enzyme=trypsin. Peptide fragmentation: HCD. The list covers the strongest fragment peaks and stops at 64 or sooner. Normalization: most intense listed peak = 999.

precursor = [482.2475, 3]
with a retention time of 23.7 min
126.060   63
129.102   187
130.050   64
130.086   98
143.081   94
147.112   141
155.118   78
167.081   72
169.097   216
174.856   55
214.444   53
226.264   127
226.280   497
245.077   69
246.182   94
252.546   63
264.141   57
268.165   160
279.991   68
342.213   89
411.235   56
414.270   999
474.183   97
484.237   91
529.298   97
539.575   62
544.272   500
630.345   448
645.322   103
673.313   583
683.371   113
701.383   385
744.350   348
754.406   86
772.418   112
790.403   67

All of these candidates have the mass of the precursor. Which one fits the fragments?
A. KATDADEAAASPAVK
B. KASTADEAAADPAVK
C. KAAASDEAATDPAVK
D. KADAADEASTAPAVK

Answer: C
The matched b and y ions number 3 for A, 4 for B, 11 for C and 3 for D.

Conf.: secure, 99%
Assignments: 129.102 -> y1-H2O, 130.086 -> y1-NH3, 143.081 -> int AA, 147.112 -> y1, 169.097 -> int PA, 245.077 -> int DE, 246.182 -> y2, 268.165 -> int PAV, 342.213 -> b4, 411.235 -> b5-H2O, 414.270 -> y4, 529.298 -> y5, 544.272 -> b6, 630.345 -> y6, 645.322 -> a7, 673.313 -> b7, 683.371 -> y7-H2O, 701.383 -> y7, 744.350 -> b8, 754.406 -> y8-H2O, 772.418 -> y8